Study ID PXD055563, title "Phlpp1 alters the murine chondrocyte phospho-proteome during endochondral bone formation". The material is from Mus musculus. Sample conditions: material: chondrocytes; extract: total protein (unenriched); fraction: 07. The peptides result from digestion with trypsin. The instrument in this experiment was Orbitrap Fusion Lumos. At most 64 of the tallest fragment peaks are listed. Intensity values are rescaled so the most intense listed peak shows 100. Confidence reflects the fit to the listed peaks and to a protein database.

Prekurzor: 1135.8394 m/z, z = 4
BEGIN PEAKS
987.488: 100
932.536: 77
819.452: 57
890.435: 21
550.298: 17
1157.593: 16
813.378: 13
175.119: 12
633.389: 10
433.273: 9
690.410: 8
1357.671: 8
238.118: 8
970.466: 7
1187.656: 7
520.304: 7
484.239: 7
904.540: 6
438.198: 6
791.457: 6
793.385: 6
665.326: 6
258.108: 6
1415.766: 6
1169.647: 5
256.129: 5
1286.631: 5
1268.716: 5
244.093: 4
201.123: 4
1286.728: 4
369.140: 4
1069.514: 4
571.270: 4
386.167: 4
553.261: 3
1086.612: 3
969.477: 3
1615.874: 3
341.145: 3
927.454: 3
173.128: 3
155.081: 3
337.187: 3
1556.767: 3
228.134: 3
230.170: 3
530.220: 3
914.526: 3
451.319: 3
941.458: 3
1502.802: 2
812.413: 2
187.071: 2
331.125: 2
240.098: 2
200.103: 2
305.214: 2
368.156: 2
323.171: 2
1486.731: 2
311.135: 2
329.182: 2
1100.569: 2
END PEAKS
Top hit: [TMTpro]-QSLGELPGTVESLQEQVLSLLSQDQAQAEGLPPQDFLDR 99%
Mods: a TMTpro tag on the N-terminus
Monoisotopic mass: 4539.3305 Da
Explained intensity: 91%
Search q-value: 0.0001
Source protein: Cytoskeleton-associated protein 4 (Ckap4, Q8BMK4)
Position in protein: 467-505
Observed mass: 4539.328 Da
Order not shown by the fragments: P7-G8, Q14-Q25, A26-Q27, F36-D38
What each peak is: 175.119 = y1, 550.298 = y4, 665.326 = y5, 793.385 = y6, 890.435 = y7, 987.488 = y8, 1100.569 = y9, 1157.593 = y10, 1286.631 = y11, 1357.671 = y12, 1556.767 = y14, 433.273 = b1, 520.304 = b2, 633.389 = b3, 690.410 = b4, 819.452 = b5, 932.536 = b6, 1086.612 = b8, 1187.656 = b9, 1286.728 = b10, 1415.766 = b11, 1502.802 = b12, 1615.874 = b13, 969.477 = y8-H2O, 970.466 = y8-NH3, 914.526 = b6-H2O, 1169.647 = b9-H2O, 1268.716 = b10-H2O, 791.457 = a5, 904.540 = a6, 155.081 = int PG, 173.128 = int SL-CO, 187.071 = int GE, 200.103 = int QA, 201.123 = int SL, 228.134 = int QV, 238.118 = int PGT-H2O, 240.098 = int QE-H2O, 244.093 = int QD, 256.129 = int PGT, 258.108 = int QE, 323.171 = int PPQ, 329.182 = int SLQ, 331.125 = int SQD, 341.145 = int PQD, 368.156 = int QEQ-H2O, 386.167 = int QEQ, 438.198 = int PPQD, 484.239 = int PGTVE, 571.270 = int PGTVES, 305.214 = tag ion